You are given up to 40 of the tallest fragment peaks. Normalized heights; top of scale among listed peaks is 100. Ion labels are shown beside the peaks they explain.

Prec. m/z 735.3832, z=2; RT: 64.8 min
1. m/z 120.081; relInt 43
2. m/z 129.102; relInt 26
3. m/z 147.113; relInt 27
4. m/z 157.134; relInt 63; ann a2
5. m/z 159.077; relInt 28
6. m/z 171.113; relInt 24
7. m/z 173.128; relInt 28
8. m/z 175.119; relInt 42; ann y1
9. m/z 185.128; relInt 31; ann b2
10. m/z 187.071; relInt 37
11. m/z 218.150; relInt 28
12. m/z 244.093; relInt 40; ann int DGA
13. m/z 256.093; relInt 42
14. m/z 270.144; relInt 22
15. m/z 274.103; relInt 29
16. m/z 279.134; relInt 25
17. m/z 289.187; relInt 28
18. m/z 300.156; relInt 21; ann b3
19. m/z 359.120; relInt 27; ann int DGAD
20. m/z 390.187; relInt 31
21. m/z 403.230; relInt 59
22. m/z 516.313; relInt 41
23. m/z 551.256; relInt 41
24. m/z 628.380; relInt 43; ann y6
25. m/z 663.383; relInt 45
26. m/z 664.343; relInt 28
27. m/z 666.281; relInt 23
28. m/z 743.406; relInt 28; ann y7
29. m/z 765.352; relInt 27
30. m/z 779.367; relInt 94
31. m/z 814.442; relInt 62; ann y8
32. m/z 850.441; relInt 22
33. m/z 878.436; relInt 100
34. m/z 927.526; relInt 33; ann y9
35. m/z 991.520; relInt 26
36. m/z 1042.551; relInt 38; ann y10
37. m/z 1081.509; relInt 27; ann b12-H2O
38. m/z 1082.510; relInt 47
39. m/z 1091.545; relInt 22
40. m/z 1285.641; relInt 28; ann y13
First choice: ALDGADIADLSGPVR, 0.99
Modifications: none | Monoisotopic mass: 1468.7522 Da | Cleavages seen: 8 of 14 | Source protein: Uncharacterized protein (PTSG_09997, F2UP74) | Precursor neutral mass: 1468.752 Da | Order taken from the database: A1-L2, G4-A5, L10-V14

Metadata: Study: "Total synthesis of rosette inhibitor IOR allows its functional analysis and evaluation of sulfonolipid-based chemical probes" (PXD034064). The digesting enzyme was trypsin.